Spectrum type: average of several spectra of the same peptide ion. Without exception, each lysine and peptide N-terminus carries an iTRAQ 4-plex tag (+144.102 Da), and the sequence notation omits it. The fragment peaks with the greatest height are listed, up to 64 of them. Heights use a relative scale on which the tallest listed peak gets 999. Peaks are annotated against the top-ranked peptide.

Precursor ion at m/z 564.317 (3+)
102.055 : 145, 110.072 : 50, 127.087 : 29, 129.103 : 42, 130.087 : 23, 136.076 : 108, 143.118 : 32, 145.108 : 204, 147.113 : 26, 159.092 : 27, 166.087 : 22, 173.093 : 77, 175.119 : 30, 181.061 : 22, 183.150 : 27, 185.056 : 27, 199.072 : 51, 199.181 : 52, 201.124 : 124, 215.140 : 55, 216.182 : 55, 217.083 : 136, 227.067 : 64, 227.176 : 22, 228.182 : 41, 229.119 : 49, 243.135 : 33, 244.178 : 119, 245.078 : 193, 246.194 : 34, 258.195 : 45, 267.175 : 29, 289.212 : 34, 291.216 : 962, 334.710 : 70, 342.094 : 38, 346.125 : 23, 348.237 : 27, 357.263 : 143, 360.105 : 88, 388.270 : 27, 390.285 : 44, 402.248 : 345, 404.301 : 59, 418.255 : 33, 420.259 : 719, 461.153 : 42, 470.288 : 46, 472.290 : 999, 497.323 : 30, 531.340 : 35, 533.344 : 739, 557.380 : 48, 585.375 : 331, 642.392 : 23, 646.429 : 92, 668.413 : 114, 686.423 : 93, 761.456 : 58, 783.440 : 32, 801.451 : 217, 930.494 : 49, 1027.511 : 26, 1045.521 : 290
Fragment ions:
- 291.216: y1
- 420.259: y2
- 533.344: y3
- 267.175: y3^2
- 646.429: y4
- 761.456: y5
- 244.178: b1
- 357.263: b2
- 472.290: b3
- 585.375: b4
- 686.423: b5
- 801.451: b6
- 930.494: b7
- 1045.521: b8
- 402.248: y2-18
- 668.413: b5-18
- 783.440: b6-18
- 1027.511: b8-18
- 216.182: a1
- 557.380: a4
- 199.072: TD-18 internal
- 199.181: IL-28 internal
- 201.124: LD-28 internal
- 215.140: IT internal
- 217.083: TD internal
- 227.067: DE-18 internal
- 227.176: IL internal
- 229.119: LD internal
- 243.135: LE internal
- 245.078: DE internal
- 342.094: DED-18 internal
- 346.125: TDE internal
- 360.105: DED internal
- 461.153: TDED internal
- 102.055: immonium E
- 145.108: tag ion
Possible peptides:
1) VLDITDEDILEK - 0.99
Chemical formula: C69[13C]6H127N15[15N]2O26
Calculated monoisotopic mass: 1689.9280 Da

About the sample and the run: Source species: Plasmodium falciparum. These are HCD spectra.